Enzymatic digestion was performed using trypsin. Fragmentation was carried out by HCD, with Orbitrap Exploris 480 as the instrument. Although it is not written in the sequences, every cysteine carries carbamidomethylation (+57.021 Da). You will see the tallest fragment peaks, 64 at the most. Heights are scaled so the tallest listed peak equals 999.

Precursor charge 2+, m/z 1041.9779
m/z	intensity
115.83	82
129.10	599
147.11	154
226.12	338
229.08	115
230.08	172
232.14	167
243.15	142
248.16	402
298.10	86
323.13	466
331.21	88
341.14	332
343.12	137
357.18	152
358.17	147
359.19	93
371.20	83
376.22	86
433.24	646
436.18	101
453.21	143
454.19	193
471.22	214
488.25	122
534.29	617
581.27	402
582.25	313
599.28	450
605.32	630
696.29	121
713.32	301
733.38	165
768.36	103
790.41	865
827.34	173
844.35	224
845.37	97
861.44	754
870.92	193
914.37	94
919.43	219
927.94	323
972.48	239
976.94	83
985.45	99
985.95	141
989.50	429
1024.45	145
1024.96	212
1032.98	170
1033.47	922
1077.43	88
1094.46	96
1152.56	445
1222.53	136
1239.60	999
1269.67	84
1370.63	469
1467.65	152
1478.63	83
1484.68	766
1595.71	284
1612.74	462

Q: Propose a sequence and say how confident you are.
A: (ac)-ADNKQNMSYQAGQATGQTK (confidence 0.99)

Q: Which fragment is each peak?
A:
1239.60	y12
1033.47	prec-NH3²⁺
790.41	y8
1484.68	y14
861.44	y9
433.24	y4
605.32	y6
534.29	y5
129.10	y1-H2O
1370.63	y13
1612.74	y15
599.28	b5
1152.56	y11
989.50	y10
248.16	y2
581.27	b5-H2O
927.94	y17²⁺
582.25	b5-NH3
713.32	b6
1595.71	y15-NH3
972.48	y10-NH3
919.43	y17-NH3²⁺
471.22	b4
870.92	y16²⁺
454.19	b4-NH3
827.34	b7-NH3
230.08	int(DN)
1032.98	prec-H2O²⁺
733.38	y7
147.11	y1
1467.65	y14-NH3
358.17	int(DNK)
453.21	b4-H2O
243.15	int(NK)
985.95	y18²⁺ M+1
343.12	b3
696.29	b6-NH3
229.08	b2
985.45	y18²⁺
845.37	b16-H2O²⁺
1094.46	b9
914.37	b8-NH3
359.19	y3-NH3
1077.43	b9-NH3
376.22	y3
371.20	int(NKQ)
976.94	y18-NH3²⁺
1478.63	b13

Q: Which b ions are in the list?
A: b2, b3, b4, b5, b6, b9 and b13.

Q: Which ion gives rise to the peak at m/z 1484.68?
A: The peak at m/z 1484.68 is assigned to y14, which represents the last 14 residues (NMSYQAGQATGQTK), charge 1+.